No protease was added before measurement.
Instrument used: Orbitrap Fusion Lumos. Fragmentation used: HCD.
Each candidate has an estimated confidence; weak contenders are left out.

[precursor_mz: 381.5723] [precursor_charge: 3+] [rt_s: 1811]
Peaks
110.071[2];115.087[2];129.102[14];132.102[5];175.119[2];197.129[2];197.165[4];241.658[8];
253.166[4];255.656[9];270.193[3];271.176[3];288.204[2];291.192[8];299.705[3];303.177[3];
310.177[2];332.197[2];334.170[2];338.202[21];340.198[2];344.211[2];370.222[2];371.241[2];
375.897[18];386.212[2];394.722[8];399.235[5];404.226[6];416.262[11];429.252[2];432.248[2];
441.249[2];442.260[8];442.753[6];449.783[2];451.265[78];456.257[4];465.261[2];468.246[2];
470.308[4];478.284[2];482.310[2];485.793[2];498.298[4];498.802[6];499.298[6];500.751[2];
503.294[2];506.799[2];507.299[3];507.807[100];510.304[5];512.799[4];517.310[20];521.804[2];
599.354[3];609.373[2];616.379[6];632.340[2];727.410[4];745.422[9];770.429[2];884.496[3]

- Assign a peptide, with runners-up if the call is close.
  KIREVTQRL
Probability: 99%

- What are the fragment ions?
  132.10 y1, 255.66 b4-17(2+), 270.19 y2-18, 271.18 y2-17, 288.20 y2, 375.90 p-17(3+), 386.21 TQR internal, 399.24 y3-17, 416.26 y3, 442.26 y7-18(2+), 442.75 y7-17(2+), 451.27 y7(2+), 498.80 y8-18(2+), 499.30 y4-18, 507.81 y8(2+), 510.30 b4-17, 517.31 y4, 599.35 y5-17, 609.37 b5-17, 616.38 y5, 727.41 y6-18, 745.42 y6, 884.50 y7-17

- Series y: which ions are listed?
  y1, y2, y3, y4, y5, y6, y7 and y8.

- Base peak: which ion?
  The ion y8(2+) gives the peak at m/z 507.807; it corresponds to the last 8 residues (IREVTQRL), charge 2+.